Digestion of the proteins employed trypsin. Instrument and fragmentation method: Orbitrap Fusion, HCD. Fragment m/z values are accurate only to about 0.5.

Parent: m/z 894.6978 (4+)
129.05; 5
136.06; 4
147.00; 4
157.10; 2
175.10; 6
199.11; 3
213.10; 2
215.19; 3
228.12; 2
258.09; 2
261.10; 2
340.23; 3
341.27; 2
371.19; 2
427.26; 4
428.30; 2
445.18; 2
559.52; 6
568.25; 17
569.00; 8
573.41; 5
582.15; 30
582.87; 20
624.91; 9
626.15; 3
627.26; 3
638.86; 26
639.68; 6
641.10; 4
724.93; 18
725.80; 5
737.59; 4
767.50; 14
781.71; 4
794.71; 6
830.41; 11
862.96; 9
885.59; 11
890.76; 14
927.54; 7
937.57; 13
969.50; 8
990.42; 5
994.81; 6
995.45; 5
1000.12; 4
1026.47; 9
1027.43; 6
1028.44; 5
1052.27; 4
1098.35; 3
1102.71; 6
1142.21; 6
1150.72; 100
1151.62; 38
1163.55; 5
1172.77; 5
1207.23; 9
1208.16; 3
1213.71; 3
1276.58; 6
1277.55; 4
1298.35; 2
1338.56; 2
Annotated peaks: {"Imm-Y": 136.06, "y(1)-H2O": 157.10, "y(1)": 175.10, "b(3)": 371.19, "b(10)++": 582.15, "b(11)++": 638.86, "y(22)+++": 767.50, "y(16)++": 830.41, "y(8)": 927.54, "y(18)++": 937.57, "b(8)": 969.50, "b(9)": 1026.47, "b(9) isotope": 1027.43, "y(22)++": 1150.72, "b(10)": 1163.55, "y(23)++": 1207.23, "b(11)": 1276.58, "b(11) isotope": 1277.55}
Top candidate: EQIRQAQDGHLPTLDLTASTGISDTSYSGSK(ac)TR
Certainty: 30%
Alternatives: anything else (70%)
Neutral mass: 3574.762 Da